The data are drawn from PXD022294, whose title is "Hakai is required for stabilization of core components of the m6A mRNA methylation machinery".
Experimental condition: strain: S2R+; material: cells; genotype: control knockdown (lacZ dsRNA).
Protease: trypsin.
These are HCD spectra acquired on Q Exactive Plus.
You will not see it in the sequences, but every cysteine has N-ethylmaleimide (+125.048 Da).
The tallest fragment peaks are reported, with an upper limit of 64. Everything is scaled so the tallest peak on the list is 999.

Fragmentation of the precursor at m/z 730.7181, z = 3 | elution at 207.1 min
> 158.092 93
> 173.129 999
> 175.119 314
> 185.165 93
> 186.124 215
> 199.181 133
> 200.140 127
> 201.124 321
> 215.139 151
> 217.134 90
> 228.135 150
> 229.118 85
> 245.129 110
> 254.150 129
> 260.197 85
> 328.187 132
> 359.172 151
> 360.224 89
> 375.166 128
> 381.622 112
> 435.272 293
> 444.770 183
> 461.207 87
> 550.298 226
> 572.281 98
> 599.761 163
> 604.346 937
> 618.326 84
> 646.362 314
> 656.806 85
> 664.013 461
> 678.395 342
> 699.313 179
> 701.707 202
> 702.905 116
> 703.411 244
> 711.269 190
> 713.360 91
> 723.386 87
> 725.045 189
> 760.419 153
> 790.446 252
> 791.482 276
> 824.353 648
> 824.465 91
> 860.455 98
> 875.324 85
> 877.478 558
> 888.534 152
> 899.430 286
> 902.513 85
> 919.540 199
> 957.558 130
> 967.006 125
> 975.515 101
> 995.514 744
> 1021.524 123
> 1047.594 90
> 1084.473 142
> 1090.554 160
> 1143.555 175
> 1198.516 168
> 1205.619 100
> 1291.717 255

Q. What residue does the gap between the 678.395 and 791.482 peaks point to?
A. The match is leucine or isoleucine (L/I): gap 113.087, residue mass 113.084.

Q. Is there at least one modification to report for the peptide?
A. Nope.

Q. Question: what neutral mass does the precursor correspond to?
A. From (m/z − 1.00728) × 3 we get 2189.132 Da.

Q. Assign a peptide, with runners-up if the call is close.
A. SLGGCKDLPFQQLKDFLR
Est. probability: 99%

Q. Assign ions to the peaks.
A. a(2)+ (173.129); y(16)++ (995.514); y(16)+++ (664.013); y(5)+ (678.395); b(2)+ (201.124); y(10)++ (646.362); y(1)+ (175.119); y(3)+ (435.272); b(8)+ (899.430); y(6)+ (791.482); y(10)+ (1291.717); y(4)+ (550.298); y(17)+++ (701.707); y(7)+ (919.540); precursor-NH3+++ (725.045); b(10)+ (1143.555); y(12)++ (760.419); internal LGG (228.135); y(15)++ (967.006); y(11)++ (702.905); internal PF (245.129); b(10)++ (572.281); y(1)-NH3+ (158.092); y(13)++ (824.465); internal PF-CO (217.134); y(8)+ (1047.594); y(7)-NH3+ (902.513); internal DL (229.118)